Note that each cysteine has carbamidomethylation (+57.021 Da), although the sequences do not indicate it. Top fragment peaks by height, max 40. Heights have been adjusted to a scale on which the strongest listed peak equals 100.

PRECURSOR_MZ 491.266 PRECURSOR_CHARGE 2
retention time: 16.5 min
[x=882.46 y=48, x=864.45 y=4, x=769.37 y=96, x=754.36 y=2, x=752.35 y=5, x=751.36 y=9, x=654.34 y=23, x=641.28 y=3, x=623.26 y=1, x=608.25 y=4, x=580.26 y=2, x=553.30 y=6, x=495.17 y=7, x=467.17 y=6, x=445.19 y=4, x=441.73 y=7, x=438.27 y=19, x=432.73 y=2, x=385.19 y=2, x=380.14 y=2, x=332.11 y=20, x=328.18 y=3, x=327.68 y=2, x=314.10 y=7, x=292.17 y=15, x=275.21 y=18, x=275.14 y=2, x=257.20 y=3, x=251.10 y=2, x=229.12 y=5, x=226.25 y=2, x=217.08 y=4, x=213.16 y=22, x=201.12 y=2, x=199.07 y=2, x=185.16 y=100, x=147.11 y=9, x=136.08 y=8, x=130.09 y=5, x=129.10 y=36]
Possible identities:
  VLDTDYKK, firm
Formula: C44H72N10O15
Calculated monoisotopic mass: 980.5179 Da
Backbone bonds with an ion: 7 of 7
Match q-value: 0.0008
Order not fixed by the main ion series: none
Ion assignments: 147.11: y1; 275.21: y2; 438.27: y3; 553.30: y4; 654.34: y5; 327.68: y5(2+); 769.37: y6; 385.19: y6(2+); 882.46: y7; 441.73: y7(2+); 213.16: b2; 328.18: b3; 129.10: y1-H2O; 130.09: y1-NH3; 257.20: y2-H2O; 751.36: y6-H2O; 752.35: y6-NH3; 864.45: y7-H2O; 432.73: y7-H2O(2+); 185.16: a2; 199.07: int DT-H2O; 201.12: int LD-CO; 217.08: int DT; 229.12: int LD; 292.17: int YK; 314.10: int DTD-H2O; 332.11: int DTD; 380.14: int TDY; 445.19: int LDTD; 495.17: int DTDY; 136.08: imm(Y)

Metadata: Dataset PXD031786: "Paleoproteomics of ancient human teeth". The biological material was derived from Homo sapiens. The enzyme used for digestion was trypsin. These spectra were measured on Orbitrap Exploris 480.